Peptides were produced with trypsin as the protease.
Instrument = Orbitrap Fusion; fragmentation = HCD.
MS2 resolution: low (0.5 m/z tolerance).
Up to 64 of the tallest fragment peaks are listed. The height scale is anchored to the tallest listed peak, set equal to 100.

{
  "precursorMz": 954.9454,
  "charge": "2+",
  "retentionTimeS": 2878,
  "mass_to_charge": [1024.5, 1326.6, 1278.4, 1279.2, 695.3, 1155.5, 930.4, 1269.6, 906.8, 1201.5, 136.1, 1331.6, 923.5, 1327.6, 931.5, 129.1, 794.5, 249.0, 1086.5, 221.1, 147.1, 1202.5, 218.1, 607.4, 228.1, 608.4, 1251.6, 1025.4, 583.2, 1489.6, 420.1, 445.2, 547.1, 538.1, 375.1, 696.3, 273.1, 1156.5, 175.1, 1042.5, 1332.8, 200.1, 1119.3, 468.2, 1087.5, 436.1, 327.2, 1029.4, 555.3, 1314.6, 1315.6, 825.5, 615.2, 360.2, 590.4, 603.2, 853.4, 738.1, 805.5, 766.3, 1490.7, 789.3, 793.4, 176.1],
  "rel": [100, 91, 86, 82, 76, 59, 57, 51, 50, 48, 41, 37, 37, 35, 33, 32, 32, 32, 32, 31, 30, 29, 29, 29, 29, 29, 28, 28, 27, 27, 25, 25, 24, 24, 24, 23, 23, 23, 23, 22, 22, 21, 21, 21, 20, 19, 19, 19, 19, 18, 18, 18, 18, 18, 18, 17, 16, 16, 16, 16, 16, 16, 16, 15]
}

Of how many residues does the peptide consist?
Its length is 17 residues.

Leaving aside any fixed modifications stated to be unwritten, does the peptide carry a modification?
No reportable modification.

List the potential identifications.
FTGNYGNMTEVSYQVAK - confident, 99%

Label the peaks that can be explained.
129.1: y1-H2O | 136.1: imm Y | 147.1: y1 | 200.1: y2-H2O | 218.1: y2 | 221.1: a2 | 249.0: b2 | 420.1: b4 | 445.2: y4 | 555.3: a5 | 583.2: b5 | 590.4: y5-H2O | 608.4: y5 | 695.3: y6 | 696.3: y6 isotope | 793.4: y14-H2O++ | 794.5: y7 | 923.5: y8 | 1024.5: y9 | 1025.4: y9 isotope | 1155.5: y10 | 1156.5: y10 isotope | 1251.6: y11-H2O | 1269.6: y11 | 1326.6: y12 | 1327.6: y12 isotope | 1489.6: y13 | 1490.7: y13 isotope

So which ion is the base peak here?
Ion y9 is the peak at m/z 1024.5: the last 9 residues (TEVSYQVAK), charge 1+.